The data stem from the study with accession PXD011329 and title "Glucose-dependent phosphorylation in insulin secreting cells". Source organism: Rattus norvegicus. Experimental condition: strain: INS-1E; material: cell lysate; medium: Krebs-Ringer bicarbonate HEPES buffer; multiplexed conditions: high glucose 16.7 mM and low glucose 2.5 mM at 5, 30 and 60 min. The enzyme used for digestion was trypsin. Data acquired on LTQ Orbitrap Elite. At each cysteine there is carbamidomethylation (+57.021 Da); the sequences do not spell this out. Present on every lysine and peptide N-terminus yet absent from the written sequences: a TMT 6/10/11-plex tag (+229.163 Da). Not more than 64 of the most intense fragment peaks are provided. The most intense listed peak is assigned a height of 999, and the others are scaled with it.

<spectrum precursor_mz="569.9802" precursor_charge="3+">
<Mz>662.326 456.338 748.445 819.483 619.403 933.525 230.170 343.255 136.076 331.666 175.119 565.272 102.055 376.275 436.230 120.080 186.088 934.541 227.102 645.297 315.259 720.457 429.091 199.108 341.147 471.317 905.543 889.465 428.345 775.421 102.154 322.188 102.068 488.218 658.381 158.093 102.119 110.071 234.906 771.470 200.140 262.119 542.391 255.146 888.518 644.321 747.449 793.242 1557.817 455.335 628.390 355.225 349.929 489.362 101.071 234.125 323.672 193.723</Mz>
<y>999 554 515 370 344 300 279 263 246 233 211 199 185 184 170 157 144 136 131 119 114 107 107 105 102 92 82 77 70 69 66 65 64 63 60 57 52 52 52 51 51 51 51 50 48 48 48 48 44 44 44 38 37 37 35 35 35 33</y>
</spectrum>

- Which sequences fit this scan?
  LLYEANLPENFR (prob. 99%)

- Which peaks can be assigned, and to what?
  175.119: y_1 +R, 322.188: y_2 +F, 436.230: y_3 +N, 565.272: y_4 +E, 662.326: y_5 +P, 331.666: y_5²⁺, 343.255: b_1 +L, 456.338: b_2 +L, 619.403: b_3 +Y, 748.445: b_4 +E, 819.483: b_5 +A, 933.525: b_6 +N, 158.093: y_1-NH3, 644.321: y_5-H2O, 645.297: y_5-NH3, 315.259: a_1, 428.345: a_2, 186.088: int(AN), 199.108: int(PE-CO), 227.102: int(PE), 234.125: int(NF-CO), 262.119: int(NF), 341.147: int(PEN), 102.055: imm(E), 120.080: imm(F), 136.076: imm(Y), 230.170: whole tag